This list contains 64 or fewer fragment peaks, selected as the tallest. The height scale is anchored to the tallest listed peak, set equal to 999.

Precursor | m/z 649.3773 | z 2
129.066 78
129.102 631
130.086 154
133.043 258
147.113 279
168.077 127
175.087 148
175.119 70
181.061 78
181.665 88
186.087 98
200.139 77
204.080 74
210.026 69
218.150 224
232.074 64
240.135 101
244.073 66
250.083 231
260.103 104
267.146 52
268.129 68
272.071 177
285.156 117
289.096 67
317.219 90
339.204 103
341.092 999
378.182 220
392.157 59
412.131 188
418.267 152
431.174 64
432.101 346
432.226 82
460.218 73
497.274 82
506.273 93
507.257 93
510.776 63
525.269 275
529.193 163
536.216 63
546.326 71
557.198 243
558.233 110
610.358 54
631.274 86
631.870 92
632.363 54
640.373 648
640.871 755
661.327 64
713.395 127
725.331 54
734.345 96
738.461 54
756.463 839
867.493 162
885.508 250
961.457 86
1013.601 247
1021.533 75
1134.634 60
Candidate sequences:
#1 QGVKEPLQTGIK | confident
Chemical formula: C57H100N16O18; Theoretical neutral mass: 1296.7402 Da; Share of listed intensity explained: 49%; Cleavages seen: 8 of 11; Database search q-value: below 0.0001; Protein: ATP synthase subunit alpha (atpA, P9WPU7); Species: Mycobacterium tuberculosis; Neutral mass: 1296.740 Da
Ion assignments: 129.102 [y1-H2O+], 130.086 [y1-NH3+], 147.113 [y1+], 168.077 [b2-H2O+], 186.087 [b2+], 267.146 [b3-H2O+], 268.129 [b3-NH3+], 285.156 [b3+], 317.219 [y3+], 339.204 [internal PLQ], 418.267 [y4+], 497.274 [internal PLQTG], 510.776 [b10-H2O++], 525.269 [b5-NH3+], 546.326 [y5+], 610.358 [internal PLQTGI], 640.373 [p-H2O++], 640.871 [p-NH3++], 756.463 [y7+], 867.493 [y8-H2O+], 885.508 [y8+], 1013.601 [y9+], 1021.533 [b10-NH3+]

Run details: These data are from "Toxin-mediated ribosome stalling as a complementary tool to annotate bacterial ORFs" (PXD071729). The sample material stems from Mycobacterium tuberculosis H37Rv. Digestion: trypsin. Tandem mass spectra were obtained on Orbitrap Eclipse.